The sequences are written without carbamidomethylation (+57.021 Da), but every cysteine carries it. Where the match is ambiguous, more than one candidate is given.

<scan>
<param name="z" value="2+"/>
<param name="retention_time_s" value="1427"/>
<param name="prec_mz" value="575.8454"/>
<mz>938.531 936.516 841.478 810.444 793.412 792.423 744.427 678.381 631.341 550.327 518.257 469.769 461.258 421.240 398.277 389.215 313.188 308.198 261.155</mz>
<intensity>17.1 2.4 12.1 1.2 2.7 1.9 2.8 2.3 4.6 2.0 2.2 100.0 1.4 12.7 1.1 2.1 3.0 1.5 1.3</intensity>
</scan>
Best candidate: VIPPIIEGANK
Certainty: 99%
Could also be: none
Chemical formula: C53H91N13O15 | Theoretical neutral mass: 1149.6758 Da | Precursor mass error: +0.4 ppm | Intensity explained: 92% | Bonds covered: 7 of 10 | Protein match: HAD-superfamily subfamily IB hydrolase, TIGR01490 (MXAN_1530, Q1DC41) | Order not fixed by the main ion series: V1-I2, G8-A9, N10-K11
Annotated peaks: 261.155 is y2; 389.215 is y4; 518.257 is y5; 631.341 is y6; 744.427 is y7; 841.478 is y8; 421.240 is y8 2+; 938.531 is y9; 469.769 is y9 2+; 461.258 is y9-NH3 2+; 308.198 is int(IPP); 550.327 is int(PPIIE)

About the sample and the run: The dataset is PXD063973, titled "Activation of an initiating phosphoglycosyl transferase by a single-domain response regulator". Biological source: Myxococcus xanthus DK 1622. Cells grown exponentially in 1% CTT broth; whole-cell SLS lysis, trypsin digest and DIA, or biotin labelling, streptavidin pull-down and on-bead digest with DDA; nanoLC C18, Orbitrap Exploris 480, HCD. Protein digestion was performed with trypsin. Acquisition: HCD on Orbitrap Exploris 480.